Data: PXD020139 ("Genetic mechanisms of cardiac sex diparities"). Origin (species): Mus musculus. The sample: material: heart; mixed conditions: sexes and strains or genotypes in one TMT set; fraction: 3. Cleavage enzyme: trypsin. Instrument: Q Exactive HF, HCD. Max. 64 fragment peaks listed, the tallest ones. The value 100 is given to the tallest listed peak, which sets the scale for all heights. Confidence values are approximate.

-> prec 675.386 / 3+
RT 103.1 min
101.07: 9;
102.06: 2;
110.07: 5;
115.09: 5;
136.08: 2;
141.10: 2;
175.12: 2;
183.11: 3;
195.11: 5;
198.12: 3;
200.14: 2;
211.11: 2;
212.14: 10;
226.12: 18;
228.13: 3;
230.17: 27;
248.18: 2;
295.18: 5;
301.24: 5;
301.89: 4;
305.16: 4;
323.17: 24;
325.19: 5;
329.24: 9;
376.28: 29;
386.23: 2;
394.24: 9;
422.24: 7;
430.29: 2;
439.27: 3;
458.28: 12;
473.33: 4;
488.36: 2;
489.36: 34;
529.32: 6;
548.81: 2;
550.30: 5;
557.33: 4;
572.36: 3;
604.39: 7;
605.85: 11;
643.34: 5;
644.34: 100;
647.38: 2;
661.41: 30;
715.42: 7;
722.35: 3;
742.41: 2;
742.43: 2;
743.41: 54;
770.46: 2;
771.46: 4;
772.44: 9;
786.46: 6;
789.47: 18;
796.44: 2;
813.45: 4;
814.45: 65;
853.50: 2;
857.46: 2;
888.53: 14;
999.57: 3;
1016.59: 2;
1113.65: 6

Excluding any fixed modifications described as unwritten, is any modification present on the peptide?
Yes. Mods: a TMT 6/10/11-plex tag on the N-terminus and a TMT 6/10/11-plex tag on K15.

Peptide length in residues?
15 residues.

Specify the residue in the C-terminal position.
Lysine, symbol K.

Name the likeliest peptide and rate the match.
[TMT6plex]-VEADVAPPQVQGDLK[TMT6plex]
Estimated confidence: high

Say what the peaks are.
101.07 is Imm-Q; 102.06 is Imm-E; 195.11 is int PP; 198.12 is int PQ-CO; 200.14 is int QV-CO; 226.12 is int PQ; 228.13 is int QV; 230.17 is whole tag; 301.24 is a1; 323.17 is int PPQ; 325.19 is int PQV; 329.24 is b1; 376.28 is y1; 386.23 is y5-H2O^2+; 422.24 is int PPQV; 430.29 is a2; 458.28 is b2; 489.36 is y2; 529.32 is b3; 548.81 is y8-NH3^2+; 550.30 is int PPQVQ; 557.33 is y8^2+; 604.39 is y3; 605.85 is y9^2+; 644.34 is b4; 661.41 is y4; 715.42 is a5; 743.41 is b5; 771.46 is y5-H2O; 772.44 is y5-NH3; 786.46 is a6; 789.47 is y5; 796.44 is b6-H2O; 814.45 is b6; 888.53 is y6; 999.57 is y7-NH3; 1016.59 is y7; 1113.65 is y8

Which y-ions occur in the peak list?
y1, y2, y3, y4, y5, y6, y7, y8 and y9.

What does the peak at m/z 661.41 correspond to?
mz=661.41; ion=y4; description=the last 4 residues (GDLK), charge 1+

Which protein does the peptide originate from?
AHNAK nucleoprotein 2 (Ahnak2, A0A7N9VR94), residues 525 to 539.

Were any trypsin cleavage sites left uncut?
The peptide contains none.